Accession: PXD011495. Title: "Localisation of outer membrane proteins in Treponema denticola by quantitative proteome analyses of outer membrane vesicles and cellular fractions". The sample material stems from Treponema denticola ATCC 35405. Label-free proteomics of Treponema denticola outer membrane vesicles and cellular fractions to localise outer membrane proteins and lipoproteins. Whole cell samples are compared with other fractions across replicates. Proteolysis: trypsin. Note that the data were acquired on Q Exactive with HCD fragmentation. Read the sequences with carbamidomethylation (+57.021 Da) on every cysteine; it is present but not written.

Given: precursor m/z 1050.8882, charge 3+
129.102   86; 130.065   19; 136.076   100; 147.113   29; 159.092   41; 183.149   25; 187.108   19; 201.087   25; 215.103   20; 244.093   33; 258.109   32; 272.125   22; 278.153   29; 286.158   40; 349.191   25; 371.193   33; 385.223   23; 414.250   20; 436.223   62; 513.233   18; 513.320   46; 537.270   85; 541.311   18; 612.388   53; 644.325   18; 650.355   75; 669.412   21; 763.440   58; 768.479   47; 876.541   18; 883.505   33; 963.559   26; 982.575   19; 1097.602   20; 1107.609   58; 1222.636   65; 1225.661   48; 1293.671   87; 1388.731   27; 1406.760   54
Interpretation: KVWVVGVDVDQYAEGVIADGSSIILTSAMK
Chance of being right: 0.99
Theoretical neutral mass: 3149.6319 Da; Mass error: +3.5 ppm; Bonds covered: 22 of 29; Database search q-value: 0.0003; Protein: Membrane lipoprotein TmpC, putative (TDE_1950, Q73LB5); Observed mass: 3149.643 Da
Annotated peaks:
136.076 → imm(Y)
1293.671 → y13
129.102 → y1-H2O
537.270 → y5
650.355 → y6
1222.636 → y12
436.223 → y4
1107.609 → y11
763.440 → y7
1406.760 → y14
612.388 → b5
1225.661 → b11
768.479 → b7
513.320 → b4
159.092 → imm(W)
286.158 → VW internal
371.193 → VGVD internal
244.093 → DQ internal
883.505 → b8
258.109 → AEG internal
278.153 → y2
147.113 → y1
1388.731 → b12
963.559 → y9
349.191 → y3
201.087 → AE internal
385.223 → VWV internal
272.125 → GVD internal
669.412 → b6
414.250 → b3
215.103 → VD internal
1097.602 → b10
982.575 → b9
187.108 → VD-CO internal